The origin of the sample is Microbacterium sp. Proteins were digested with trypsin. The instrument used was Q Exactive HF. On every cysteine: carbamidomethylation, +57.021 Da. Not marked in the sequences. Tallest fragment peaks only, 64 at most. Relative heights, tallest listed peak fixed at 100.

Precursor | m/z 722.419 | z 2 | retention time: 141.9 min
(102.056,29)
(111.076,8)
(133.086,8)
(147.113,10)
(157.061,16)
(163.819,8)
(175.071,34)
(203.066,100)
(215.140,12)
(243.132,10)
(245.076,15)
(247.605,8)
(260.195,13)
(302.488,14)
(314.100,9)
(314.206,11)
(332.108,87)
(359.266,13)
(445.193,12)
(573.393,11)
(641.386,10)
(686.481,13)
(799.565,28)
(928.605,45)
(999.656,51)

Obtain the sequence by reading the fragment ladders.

The precursor m/z of 722.419 at charge 2+ translates to a neutral mass of 1442.823 Da.

Series: y; read from: C-terminus; start: water plus a proton (19.018):
y1 147.113: +128.095 = K
y2 260.195: +113.082 = L/I
y3 359.266: +99.071 = V
y5 573.393: +214.127 = a gap (could be L/I + T, in either order)
y6 686.481: +113.088 = L/I
y7 799.565: +113.084 = L/I
y8 928.605: +129.040 = E
Subtracting the last y ion from MH+: 515.23 = a gap (residues unknown)

Beginning at a proton (1.007), read the b ions from the N-terminus:
b2 203.066: +202.059 = a gap (could be A + M, or D + S, in either order)
b3 332.108: +129.042 = E
b4 445.193: +113.085 = L/I

From b 445.193, y 928.605 and the neutral mass: 71.04 = A

From these steps alone: <202.059>ELAELL<214.127>VLK. Mass does not tell L from I, so L stands for either.

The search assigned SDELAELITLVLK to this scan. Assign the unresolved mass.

SD accounts for the 202.059 gap (calc. 202.059).
TL accounts for the 214.127 gap (calc. 214.132).
Whole peptide: calculated 1442.823 Da, measured 1442.823.

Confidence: 99%
Ion assignments: 203.066 [b2+] | 332.108 [b3+] | 928.605 [y8+] | 175.071 [a2+] | 102.056 [imm. E] | 799.565 [y7+] | 245.076 [internal DE] | 686.481 [y6+] | 260.195 [y2+] | 359.266 [y3+] | 445.193 [b4+] | 215.140 [internal IT] | 573.393 [y5+] | 314.206 [internal TLV] | 243.132 [internal EL] | 147.113 [y1+] | 314.100 [b3-H2O+]